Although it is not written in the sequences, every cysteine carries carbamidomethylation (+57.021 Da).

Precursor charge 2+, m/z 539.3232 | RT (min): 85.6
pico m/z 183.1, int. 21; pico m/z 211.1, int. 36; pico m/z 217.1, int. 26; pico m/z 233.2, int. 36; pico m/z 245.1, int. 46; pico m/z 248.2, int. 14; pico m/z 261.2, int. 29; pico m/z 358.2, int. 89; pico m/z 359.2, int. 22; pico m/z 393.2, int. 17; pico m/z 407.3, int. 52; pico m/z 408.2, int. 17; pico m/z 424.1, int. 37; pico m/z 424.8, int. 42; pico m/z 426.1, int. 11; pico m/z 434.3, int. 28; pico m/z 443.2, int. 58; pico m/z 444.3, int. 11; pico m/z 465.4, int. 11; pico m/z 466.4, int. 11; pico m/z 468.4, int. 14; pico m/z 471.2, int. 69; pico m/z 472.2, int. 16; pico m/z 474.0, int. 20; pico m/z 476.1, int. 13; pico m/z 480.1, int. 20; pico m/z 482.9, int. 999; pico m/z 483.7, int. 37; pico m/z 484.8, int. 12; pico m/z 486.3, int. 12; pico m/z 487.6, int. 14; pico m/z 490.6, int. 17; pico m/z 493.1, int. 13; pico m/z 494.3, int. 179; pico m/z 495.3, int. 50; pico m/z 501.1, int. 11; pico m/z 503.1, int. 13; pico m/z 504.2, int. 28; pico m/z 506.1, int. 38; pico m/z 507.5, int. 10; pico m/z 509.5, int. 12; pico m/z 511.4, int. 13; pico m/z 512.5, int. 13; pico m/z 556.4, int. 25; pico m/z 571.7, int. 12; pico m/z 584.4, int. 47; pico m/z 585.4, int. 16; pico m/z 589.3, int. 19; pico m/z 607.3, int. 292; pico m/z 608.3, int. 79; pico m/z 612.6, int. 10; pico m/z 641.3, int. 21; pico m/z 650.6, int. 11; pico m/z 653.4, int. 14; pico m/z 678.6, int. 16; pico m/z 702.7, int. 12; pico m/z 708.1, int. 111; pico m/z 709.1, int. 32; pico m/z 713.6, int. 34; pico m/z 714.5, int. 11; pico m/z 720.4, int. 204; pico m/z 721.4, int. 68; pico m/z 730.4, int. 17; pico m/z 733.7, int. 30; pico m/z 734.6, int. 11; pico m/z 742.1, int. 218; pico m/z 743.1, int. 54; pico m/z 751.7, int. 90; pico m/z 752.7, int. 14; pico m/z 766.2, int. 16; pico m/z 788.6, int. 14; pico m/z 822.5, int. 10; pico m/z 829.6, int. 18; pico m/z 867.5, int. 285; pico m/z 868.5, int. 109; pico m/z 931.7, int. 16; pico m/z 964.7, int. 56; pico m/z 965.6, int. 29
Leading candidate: LPFILSPYK - high, 99%
PTMs: none | Chemical formula: C55H84N10O12 | Theoretical neutral mass: 1076.6270 Da | Error: +4.5 ppm | Explained intensity: 67% | Backbone bonds with an ion: 6 of 8 | From protein: glycine--tRNA ligase (glyS, Q601Z0) | Residues: 354-362 | Organism: Mesomycoplasma hyopneumoniae | Residues whose order the peaks leave open: P7-K9
Annotation:
- y8^2+, 482.9
- y5, 607.3
- y7, 867.5
- y6, 720.4
- y4, 494.3
- y7 iso1, 868.5
- b3, 358.2
- y5 iso1, 608.3
- b4, 471.2
- y6 iso1, 721.4
- a4, 443.2
- y8, 964.7
- y3, 407.3
- y4 iso1, 495.3
- b5, 584.4
- b2, 211.1
- y8 iso1, 965.6
- y7^2+, 434.3
- a5, 556.4
- b3 iso1, 359.2
- a2, 183.1
- y3 iso1, 408.2
- b4 iso1, 472.2
- b5 iso1, 585.4

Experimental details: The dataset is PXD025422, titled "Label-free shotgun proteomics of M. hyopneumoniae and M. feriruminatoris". The study covers Mesomycoplasma hyopneumoniae 232 and Mycoplasma feriruminatoris. Proteins were proteolysed with trypsin. The spectra come from LTQ Orbitrap Velos, and fragmentation was by CID. Fragment tolerance: 0.5 m/z.